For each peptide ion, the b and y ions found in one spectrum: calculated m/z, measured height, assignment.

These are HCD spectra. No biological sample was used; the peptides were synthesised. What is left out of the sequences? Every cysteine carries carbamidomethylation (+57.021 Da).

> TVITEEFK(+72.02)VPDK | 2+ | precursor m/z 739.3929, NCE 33
147.1128 10 = y1+
201.1234 77 = b2+
262.1397 8 = y2+
314.2074 11 = b3+
359.1925 100 = y3+
415.2551 4 = b4+
458.2609 26 = y4+
658.3770 15 = y5+
805.4454 23 = y6+
820.4087 7 = b7+
934.4880 24 = y7+
1020.5248 2 = b8+
1063.5306 25 = y8+
1164.5782 42 = y9+
1277.6624 24 = y10+

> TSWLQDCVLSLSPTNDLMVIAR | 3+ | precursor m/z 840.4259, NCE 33
175.1190 58 = y1+
246.1561 10 = y2+
359.2401 15 = y3+
375.1663 18 = b3+
458.3085 21 = y4+
488.2504 11 = b4+
565.3054 22 = y10++
589.3490 19 = y5+
702.4331 28 = y6+
817.4600 11 = y7+
891.3665 11 = b7+
931.5030 44 = y8+
990.4349 39 = b8+
1032.5507 26 = y9+
1103.5190 12 = b9+
1129.6034 100 = y10+
1216.6354 53 = y11+
1416.7516 11 = y13+

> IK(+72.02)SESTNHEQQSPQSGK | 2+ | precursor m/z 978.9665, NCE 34
291.1663 65 = y3+
314.2074 47 = b2+
516.2776 100 = y5+
603.3097 30 = y6+
822.3665 33 = y15++
922.4245 39 = y16++
1441.6554 43 = b12+
1643.7256 30 = y15+